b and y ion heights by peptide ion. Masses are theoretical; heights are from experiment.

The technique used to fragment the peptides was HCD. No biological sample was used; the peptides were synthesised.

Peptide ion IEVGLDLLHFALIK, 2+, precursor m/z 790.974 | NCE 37
147.113 211 y1
243.134 999 b2
260.197 156 y2
342.202 78 b3
373.281 54 y3
399.224 162 b4
421.268 10 y7^2
444.318 122 y4
477.810 11 y8^2
512.308 62 b5
535.324 37 y9^2
569.319 8 b10^2
591.386 199 y5
591.866 28 y10^2
620.377 95 y11^2
627.335 51 b6
669.911 95 y12^2
728.445 312 y6
734.432 20 y13^2
740.419 40 b7
841.529 174 y7
954.614 120 y8
990.562 36 b9
1069.641 223 y9
1137.630 33 b10
1182.724 55 y10
1208.667 94 b11
1239.746 238 y11
1321.751 53 b12
1338.814 112 y12

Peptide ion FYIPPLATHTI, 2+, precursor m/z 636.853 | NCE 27
233.150 16 y2
311.139 630 b2
370.208 17 y3
376.719 36 y7^2
424.223 47 b3
425.245 483 y8^2
471.256 16 y4
481.787 30 y9^2
521.276 5 b4
542.293 23 y5
655.377 10 y6
752.430 115 y7
849.483 999 y8
962.567 92 y9
1125.630 8 y10

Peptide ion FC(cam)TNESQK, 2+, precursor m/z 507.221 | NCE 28
147.113 113 y1
275.171 33 y2
308.106 353 b2
362.203 97 y3
409.154 19 b3
433.687 178 y7^2
491.246 43 y4
605.289 139 y5
652.240 14 b5
706.337 999 y6
866.367 280 y7

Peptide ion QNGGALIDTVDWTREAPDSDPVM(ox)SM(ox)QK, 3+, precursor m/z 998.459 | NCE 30
243.109 229 b2
300.130 377 b3
422.207 161 y3
428.189 221 b5
509.239 185 y4
656.274 119 y5
852.395 999 y7
955.425 517 y16^2
1012.938 197 y17^2
1062.472 685 y18^2
1112.996 225 y19^2
1170.510 498 y20^2
1227.052 225 y21^2
1266.534 146 y11
1283.594 156 y22^2
1376.134 334 y25^2

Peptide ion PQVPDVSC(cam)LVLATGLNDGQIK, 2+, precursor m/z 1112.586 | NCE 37
147.113 36 y1
226.119 999 b2
260.197 37 y2
325.187 238 b3
388.255 9 y3
445.277 139 y4
537.267 43 b5
560.304 57 y5
636.335 17 b6
674.347 70 y6
787.431 21 y7
844.452 85 y8
844.456 85 y16^2
945.500 89 y9
1016.537 83 y10
1095.550 16 b10
1129.621 91 y11
1228.690 37 y12
1341.774 16 y13
1501.804 15 y14
1588.836 19 y15
1899.984 13 y18

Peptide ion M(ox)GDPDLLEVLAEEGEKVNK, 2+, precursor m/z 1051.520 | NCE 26
205.064 117 b2
261.156 119 y2
320.091 179 b3
360.224 60 y3
488.319 73 y4
532.171 59 b5
645.255 183 b6
758.339 176 b7
785.938 78 y14^2
803.426 120 y7
887.382 135 b8
891.978 999 y16^2
932.468 122 y8
978.467 53 b18^2
986.450 151 b9
1003.505 324 y9
1099.534 153 b10
1116.589 280 y10
1215.658 232 y11
1344.701 287 y12
1457.785 230 y13
1570.869 89 y14
1782.948 190 y16

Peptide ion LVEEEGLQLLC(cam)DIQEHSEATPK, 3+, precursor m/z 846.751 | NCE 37
147.113 401 y1
213.160 921 b2
244.166 999 y2
342.202 215 b3
345.213 191 y3
471.245 126 b4
632.325 255 y6
707.817 173 y12^2
764.359 128 y13^2
769.384 288 y7
770.393 123 b7
898.427 225 y8
898.452 225 b8
1139.569 168 y10
1414.627 260 y12

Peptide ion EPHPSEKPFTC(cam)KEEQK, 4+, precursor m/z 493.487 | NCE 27
147.113 160 y1
227.103 69 b2
275.171 79 y2
364.162 36 b3
389.522 334 y9^3
404.214 39 y3
432.220 34 y10^3
461.719 97 y7^2
475.234 44 y11^3
480.231 49 b12^3
504.245 41 y12^3
533.257 129 y4
535.253 60 y8^2
536.596 999 y13^3
566.259 39 b14^3
582.282 261 y14^3
583.779 626 y9^2
608.946 162 b15^3
614.633 48 y15^3
647.827 30 y10^2
661.352 30 y5
712.348 56 y11^2
755.864 64 y12^2
804.390 57 y13^2
922.430 29 y7

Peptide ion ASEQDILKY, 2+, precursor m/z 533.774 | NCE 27
159.076 401 b2
182.081 627 y1
288.119 67 b3
310.176 999 y2
390.219 42 y6^2
416.178 69 b4
423.260 419 y3
443.237 24 b8^2
454.740 122 y7^2
498.256 180 y8^2
531.205 210 b5
536.344 148 y4
644.289 372 b6
651.371 452 y5
757.373 350 b7
779.430 560 y6
885.468 74 b8
908.472 684 y7
995.504 389 y8

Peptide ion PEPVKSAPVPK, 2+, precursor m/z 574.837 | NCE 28
147.113 19 y1
227.103 322 b2
244.166 386 y2
324.155 16 b3
343.234 4 y3
355.198 5 b7^2
363.729 20 y7^2
403.724 5 b8^2
413.263 12 y8^2
423.224 29 b4
440.287 32 y4
453.258 11 b9^2
461.790 999 y9^2
501.785 16 b10^2
511.324 21 y5
526.311 61 y10^2
551.319 19 b5
598.356 77 y6
638.351 9 b6
709.388 29 b7
726.451 86 y7
825.519 22 y8
905.509 147 b9
922.572 376 y9
1051.615 11 y10